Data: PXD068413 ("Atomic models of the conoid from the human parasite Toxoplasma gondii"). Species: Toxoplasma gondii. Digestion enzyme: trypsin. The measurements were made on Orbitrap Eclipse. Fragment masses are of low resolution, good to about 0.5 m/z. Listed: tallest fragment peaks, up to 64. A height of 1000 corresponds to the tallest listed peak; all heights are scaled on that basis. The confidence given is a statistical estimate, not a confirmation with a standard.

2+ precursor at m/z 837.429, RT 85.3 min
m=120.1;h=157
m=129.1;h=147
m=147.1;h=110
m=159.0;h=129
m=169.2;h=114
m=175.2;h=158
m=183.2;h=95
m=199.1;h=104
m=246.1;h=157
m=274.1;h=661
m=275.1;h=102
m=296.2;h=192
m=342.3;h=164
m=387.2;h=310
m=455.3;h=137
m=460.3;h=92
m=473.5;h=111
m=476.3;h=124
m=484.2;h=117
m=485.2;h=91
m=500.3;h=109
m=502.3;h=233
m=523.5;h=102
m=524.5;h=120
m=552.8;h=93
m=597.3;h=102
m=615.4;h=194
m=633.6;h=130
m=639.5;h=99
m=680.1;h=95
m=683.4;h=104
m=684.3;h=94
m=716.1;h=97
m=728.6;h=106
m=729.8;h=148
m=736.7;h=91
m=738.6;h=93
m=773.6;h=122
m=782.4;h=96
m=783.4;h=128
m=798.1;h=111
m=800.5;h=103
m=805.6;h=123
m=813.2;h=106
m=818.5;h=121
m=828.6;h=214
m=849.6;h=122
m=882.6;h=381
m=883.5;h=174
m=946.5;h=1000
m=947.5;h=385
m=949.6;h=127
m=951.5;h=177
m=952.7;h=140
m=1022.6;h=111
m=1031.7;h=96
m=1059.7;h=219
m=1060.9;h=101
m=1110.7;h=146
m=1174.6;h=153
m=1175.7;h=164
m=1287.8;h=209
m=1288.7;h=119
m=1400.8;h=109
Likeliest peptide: LC(cam)ILDLPPLM(ox)SEEK
Confidence: high
Modifications: carbamidomethylation on C2 and oxidation on M10 | Molecular formula: C73H124N16O24S2 | Backbone bonds with an ion: 7 of 13 | Taxon: Toxoplasma gondii | Order not shown by the fragments: L1-C2, P8-E13
Annotation:
m=120.1;h=157 ?
m=129.1;h=147 y1-H2O
m=147.1;h=110 y1
m=159.0;h=129 ?
m=169.2;h=114 ?
m=175.2;h=158 ?
m=183.2;h=95 ?
m=199.1;h=104 ?
m=246.1;h=157 a2
m=274.1;h=661 b2
m=275.1;h=102 ?
m=296.2;h=192 ?
m=342.3;h=164 ?
m=387.2;h=310 b3
m=455.3;h=137 ?
m=460.3;h=92 ?
m=473.5;h=111 ?
m=476.3;h=124 ?
m=484.2;h=117 ?
m=485.2;h=91 ?
m=500.3;h=109 b4
m=502.3;h=233 ?
m=523.5;h=102 ?
m=524.5;h=120 ?
m=552.8;h=93 ?
m=597.3;h=102 b5-H2O
m=615.4;h=194 b5
m=633.6;h=130 ?
m=639.5;h=99 ?
m=680.1;h=95 ?
m=683.4;h=104 ?
m=684.3;h=94 ?
m=716.1;h=97 ?
m=728.6;h=106 b6
m=729.8;h=148 ?
m=736.7;h=91 ?
m=738.6;h=93 ?
m=773.6;h=122 ?
m=782.4;h=96 ?
m=783.4;h=128 ?
m=798.1;h=111 ?
m=800.5;h=103 ?
m=805.6;h=123 ?
m=813.2;h=106 ?
m=818.5;h=121 ?
m=828.6;h=214 parent-H2O++
m=849.6;h=122 y7
m=882.6;h=381 ?
m=883.5;h=174 ?
m=946.5;h=1000 y8
m=947.5;h=385 y8 M+1
m=949.6;h=127 ?
m=951.5;h=177 ?
m=952.7;h=140 ?
m=1022.6;h=111 ?
m=1031.7;h=96 ?
m=1059.7;h=219 y9
m=1060.9;h=101 y9 M+1
m=1110.7;h=146 ?
m=1174.6;h=153 y10
m=1175.7;h=164 ?
m=1287.8;h=209 y11
m=1288.7;h=119 y11 M+1
m=1400.8;h=109 y12